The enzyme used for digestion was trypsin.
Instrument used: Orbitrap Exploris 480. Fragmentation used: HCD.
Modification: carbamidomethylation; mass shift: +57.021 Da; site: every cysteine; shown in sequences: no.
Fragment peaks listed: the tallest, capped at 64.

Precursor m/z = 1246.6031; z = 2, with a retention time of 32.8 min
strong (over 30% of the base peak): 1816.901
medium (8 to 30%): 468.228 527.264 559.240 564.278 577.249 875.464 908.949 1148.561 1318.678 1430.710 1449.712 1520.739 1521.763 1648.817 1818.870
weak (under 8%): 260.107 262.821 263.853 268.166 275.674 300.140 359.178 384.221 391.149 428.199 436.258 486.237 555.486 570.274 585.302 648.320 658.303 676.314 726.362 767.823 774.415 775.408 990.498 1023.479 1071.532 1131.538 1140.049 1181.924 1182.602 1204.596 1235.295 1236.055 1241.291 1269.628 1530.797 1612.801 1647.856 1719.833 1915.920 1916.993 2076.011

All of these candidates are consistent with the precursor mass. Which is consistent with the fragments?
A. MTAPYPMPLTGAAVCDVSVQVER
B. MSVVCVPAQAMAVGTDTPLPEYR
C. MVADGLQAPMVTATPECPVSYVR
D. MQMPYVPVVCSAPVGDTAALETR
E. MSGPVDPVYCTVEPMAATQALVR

Answer: B, MSVVCVPAQAMAVGTDTPLPEYR.

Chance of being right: 99%
Annotated peaks: {"y17": 1816.901, "y10": 1148.561, "y7": 875.464, "y14": 1520.739, "y13": 1449.712, "b5": 577.249, "y4": 564.278, "y12": 1318.678, "b5-H2O": 559.240, "y15": 1648.817, "y17++": 908.949, "y18": 1915.920, "CVPA internal": 428.199, "y19": 2076.011, "b6": 676.314, "y6": 774.415, "b3-H2O": 300.140, "b6-H2O": 658.303, "y16": 1719.833, "VC internal": 260.107, "PAQAMA internal": 570.274, "VPA internal": 268.166, "VVC internal": 359.178, "y8": 990.498, "a6": 648.320, "y10-NH3": 1131.538}